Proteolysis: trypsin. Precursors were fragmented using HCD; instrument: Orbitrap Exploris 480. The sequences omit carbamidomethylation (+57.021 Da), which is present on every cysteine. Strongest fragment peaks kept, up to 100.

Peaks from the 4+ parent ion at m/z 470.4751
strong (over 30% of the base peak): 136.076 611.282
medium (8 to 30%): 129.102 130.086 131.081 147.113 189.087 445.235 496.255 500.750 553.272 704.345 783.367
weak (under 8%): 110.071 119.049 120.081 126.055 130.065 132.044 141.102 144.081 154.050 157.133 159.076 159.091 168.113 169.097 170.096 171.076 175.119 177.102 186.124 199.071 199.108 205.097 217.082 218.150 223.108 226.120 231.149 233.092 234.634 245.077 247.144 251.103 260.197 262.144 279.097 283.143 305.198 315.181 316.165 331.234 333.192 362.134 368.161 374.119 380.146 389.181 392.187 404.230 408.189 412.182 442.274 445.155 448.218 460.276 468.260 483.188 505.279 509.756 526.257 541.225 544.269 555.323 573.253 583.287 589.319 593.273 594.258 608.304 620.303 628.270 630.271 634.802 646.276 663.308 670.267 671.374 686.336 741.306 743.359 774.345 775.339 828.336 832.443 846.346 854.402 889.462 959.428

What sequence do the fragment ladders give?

For precursor m/z 470.4751 and charge 4+: neutral mass 1877.871 Da.

With water plus a proton (19.018) as the starting point, the y ladder from the C-terminus reads:
y1 147.113: +128.095 = K
y2 260.197: +113.084 = L/I
y3 331.234: +71.037 = A
y4 460.276: +129.042 = E
y5 589.319: +129.043 = E
y6 704.345: +115.026 = D
y7 832.443: +128.098 = K
y8 889.462: +57.019 = G
Gap from the last y ion to MH+: 989.42 = residues left unassigned

b ladder, read from the N-terminal end, beginning with a proton (1.007):
b2 186.124: +185.117 = a gap (could be G + K, in either order)
b3 333.192: +147.068 = F
b4 496.255: +163.063 = Y
b5 611.282: +115.027 = D
b6 774.345: +163.063 = Y

Across the two ladders, b 774.345 to the complement of y 889.462: 216.08 = a gap (could be D + T, or E + S, in either order)

Together the steps give [gap 185.117]FYDY[gap 216.08]GKDEEALK, with each open stretch written as its mass. Leu and Ile weigh the same, so both are written L.

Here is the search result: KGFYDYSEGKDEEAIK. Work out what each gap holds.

KG weighs 185.116, for the gap of 185.117.
SE weighs 216.075, for the gap of 216.08.
Calculated mass 1877.868 Da; observed 1877.871 Da.

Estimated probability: 0.99
Fragment annotation: y1+ 147.113; y2+ 260.197; y3+ 331.234; y4+ 460.276; y5+ 589.319; y6+ 704.345; y7+ 832.443; y8+ 889.462; y8++ 445.235; y9++ 509.756; y10++ 553.272; y11++ 634.802; b2+ 186.124; b3+ 333.192; b4+ 496.255; b5+ 611.282; b6+ 774.345; y1-H2O+ 129.102; y1-NH3+ 130.086; y6-H2O+ 686.336; y9-H2O++ 500.750; y10-H2O++ 544.269; b2-H2O+ 168.113; b2-NH3+ 169.097; b3-H2O+ 315.181; b3-NH3+ 316.165; b5-H2O+ 593.273; b5-NH3+ 594.258; a3+ 305.198; a4+ 468.260; a5+ 583.287; internal GF-CO 177.102; internal SE-CO 189.087; internal SE-H2O 199.071; internal GF 205.097; internal SE 217.082; internal YS-CO 223.108; internal YS-H2O 233.092; internal DE 245.077; internal YS 251.103; internal YD 279.097; internal YSE-H2O 362.134; internal GFY 368.161; internal DEE 374.119; internal YSE 380.146; internal DEEA 445.155; internal GFYD 483.188; immonium F 120.081; immonium Y 136.076